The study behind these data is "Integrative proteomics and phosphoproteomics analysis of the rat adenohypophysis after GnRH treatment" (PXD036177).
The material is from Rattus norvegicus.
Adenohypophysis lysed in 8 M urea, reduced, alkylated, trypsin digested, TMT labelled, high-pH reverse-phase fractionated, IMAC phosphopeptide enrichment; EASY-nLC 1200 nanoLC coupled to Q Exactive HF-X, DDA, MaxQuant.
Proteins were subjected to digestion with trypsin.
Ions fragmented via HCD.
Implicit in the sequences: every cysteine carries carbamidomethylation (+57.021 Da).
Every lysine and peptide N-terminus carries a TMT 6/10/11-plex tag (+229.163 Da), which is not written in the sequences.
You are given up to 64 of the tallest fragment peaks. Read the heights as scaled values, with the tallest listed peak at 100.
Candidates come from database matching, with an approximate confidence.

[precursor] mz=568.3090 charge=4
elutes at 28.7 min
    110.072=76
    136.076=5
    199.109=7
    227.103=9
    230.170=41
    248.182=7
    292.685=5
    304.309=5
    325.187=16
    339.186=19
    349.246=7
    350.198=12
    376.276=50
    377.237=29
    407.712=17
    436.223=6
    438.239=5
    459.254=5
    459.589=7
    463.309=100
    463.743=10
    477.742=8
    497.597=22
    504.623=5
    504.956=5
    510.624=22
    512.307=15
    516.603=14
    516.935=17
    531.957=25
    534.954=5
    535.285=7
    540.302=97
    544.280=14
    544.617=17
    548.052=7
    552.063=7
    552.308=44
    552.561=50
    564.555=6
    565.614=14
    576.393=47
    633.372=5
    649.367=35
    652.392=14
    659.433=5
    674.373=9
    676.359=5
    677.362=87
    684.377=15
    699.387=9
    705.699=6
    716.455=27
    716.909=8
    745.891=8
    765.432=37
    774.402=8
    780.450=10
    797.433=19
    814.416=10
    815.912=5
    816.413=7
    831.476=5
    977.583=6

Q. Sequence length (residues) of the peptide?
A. It has 13 residues.

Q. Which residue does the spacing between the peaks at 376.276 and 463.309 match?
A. Delta = 87.033; match: serine (S) (residue mass 87.032).

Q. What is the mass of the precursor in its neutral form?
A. That works out to 2269.207 Da: (m/z − 1.00728) × 4.

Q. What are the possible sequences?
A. FYHPEKDDGM[Oxidation]LSK
Assignment confidence: 95%
Lower-ranked matches: FYHPDKEDGM[Oxidation]LSK (confidence 5%)
Another sequence also explains some of the peaks.

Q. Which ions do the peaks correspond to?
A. y2 at 463.309 | b2 at 540.302 | b3 at 677.362 | immonium H at 110.072 | y1 at 376.276 | parent-CH4SO⁴⁺ M+1 at 552.561 | y3 at 576.393 | parent-CH4SO⁴⁺ at 552.308 | tag ion at 230.170 | y10-CH4SO²⁺ at 765.432 | a3 at 649.367 | b1 at 377.237 | y5-CH4SO at 716.455 | y10³⁺ at 531.957 | b8³⁺ at 497.597 | b3²⁺ at 339.186 | y10²⁺ at 797.433 | b9³⁺ M+1 at 516.935 | a2 at 512.307 | b9³⁺ at 516.603 | b10³⁺ at 565.614 | PEKDD internal at 814.416 | y5 at 780.450 | PEKD internal at 699.387 | PE internal at 227.103 | b8²⁺ at 745.891 | b7³⁺ M+1 at 459.589 | a1 at 349.246 | PE-CO internal at 199.109 | y4-CH4SO at 659.433 | b7³⁺ at 459.254 | immonium Y at 136.076 | y6-CH4SO at 831.476

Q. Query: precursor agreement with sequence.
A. Compared with the calculated m/z (568.3078), the error amounts to +2.1 ppm.

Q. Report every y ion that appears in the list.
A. y1, y2, y3, y5 and y10.